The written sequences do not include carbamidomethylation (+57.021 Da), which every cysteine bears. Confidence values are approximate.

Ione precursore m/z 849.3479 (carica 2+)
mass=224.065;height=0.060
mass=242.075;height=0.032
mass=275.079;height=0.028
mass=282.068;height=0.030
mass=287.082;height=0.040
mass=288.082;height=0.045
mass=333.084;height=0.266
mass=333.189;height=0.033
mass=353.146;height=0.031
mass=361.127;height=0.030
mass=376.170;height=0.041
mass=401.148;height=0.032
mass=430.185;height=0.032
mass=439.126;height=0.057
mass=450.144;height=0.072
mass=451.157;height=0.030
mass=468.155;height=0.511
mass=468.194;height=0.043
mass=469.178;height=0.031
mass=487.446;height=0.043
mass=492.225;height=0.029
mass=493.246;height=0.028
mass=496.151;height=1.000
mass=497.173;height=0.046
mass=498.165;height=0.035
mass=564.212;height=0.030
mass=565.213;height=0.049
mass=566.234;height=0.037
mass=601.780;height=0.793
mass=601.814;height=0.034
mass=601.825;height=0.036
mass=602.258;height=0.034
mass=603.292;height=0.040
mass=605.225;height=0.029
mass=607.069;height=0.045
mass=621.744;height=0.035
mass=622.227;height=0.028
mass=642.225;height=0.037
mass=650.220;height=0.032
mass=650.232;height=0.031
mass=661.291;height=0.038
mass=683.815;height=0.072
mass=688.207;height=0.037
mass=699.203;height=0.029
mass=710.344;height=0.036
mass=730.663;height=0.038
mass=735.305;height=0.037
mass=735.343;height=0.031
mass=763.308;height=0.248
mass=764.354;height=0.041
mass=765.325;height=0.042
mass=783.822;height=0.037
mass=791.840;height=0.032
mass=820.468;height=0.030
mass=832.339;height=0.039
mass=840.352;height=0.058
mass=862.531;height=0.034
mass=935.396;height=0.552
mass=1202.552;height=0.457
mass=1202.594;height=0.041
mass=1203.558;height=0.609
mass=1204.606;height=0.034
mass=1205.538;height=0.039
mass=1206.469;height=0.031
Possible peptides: {"N[+0.9840]CGYPGISPEECASR": "30%"}
Assignments: 333.19 [y3] | 935.40 [y8] | 468.19 [y8^2+] | 1202.55 [y11] | 601.78 [y11^2+] | 791.84 [y14^2+] | 333.08 [b3] | 496.15 [b4] | 650.22 [b6] | 763.31 [b7] | 605.23 [y5-17] | 832.34 [b8-18] | 468.16 [a4] | 622.23 [a6] | 840.35 [precursor-18^2+] | 1203.56 [y11 13C]

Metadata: Species listed for the study: Homo sapiens and Sus scrofa domesticus. Digestion was done with trypsin. Spectrometer: Bruker Daltonics timsTOF series.